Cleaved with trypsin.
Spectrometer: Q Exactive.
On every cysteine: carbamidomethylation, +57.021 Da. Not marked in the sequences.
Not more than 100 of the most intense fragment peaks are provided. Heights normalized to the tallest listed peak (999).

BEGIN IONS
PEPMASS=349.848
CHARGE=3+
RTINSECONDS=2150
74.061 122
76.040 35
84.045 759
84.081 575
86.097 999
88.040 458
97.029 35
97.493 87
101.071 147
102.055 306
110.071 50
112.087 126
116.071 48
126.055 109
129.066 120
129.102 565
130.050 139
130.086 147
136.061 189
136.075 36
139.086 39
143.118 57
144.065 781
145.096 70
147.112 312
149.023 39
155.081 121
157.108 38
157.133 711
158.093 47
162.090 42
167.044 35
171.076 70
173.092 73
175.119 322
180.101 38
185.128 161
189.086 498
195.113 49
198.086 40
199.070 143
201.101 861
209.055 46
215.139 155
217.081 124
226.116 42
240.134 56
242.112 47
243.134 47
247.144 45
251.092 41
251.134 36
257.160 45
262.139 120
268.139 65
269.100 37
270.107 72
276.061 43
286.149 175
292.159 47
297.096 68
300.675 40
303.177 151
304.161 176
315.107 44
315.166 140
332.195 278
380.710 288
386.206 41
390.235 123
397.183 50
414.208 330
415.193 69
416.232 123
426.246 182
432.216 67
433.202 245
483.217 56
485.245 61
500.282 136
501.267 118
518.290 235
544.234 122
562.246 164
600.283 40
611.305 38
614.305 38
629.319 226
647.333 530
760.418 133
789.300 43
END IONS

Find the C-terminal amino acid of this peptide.
K (lysine).

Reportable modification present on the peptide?
No, none to report.

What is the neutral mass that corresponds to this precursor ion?
A neutral mass of 1046.522 Da follows from (m/z − 1.00728) × 3.

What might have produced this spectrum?
DTALEQKDK
ID confidence: 0.99

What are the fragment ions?
74.061  y1^2
84.045  Imm-E-18
84.081  Imm-K-17
86.097  Imm-L/I
88.040  a1
101.071  Imm-Q
102.055  Imm-E
129.102  y1-18
130.086  y1-17
147.112  y1
189.086  a2
199.070  b2-18
217.081  b2
251.134  y4-17^2
262.139  y2
270.107  b3-18
315.166  y5-18^2
380.710  y6^2
390.235  y3
416.232  y7^2
500.282  y4-18
501.267  y4-17
518.290  y4
629.319  y5-18
647.333  y5
760.418  y6

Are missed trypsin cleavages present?
1 found, after K7.

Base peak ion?
m/z 86.097 is labelled Imm-L/I, which refers to the immonium ion of leucine or isoleucine.

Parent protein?
Microtubule associated protein 1A (MAP1A, F6VXP6, Macaca mulatta), residues 1606 to 1614 (other genes whose proteins hold it: 1).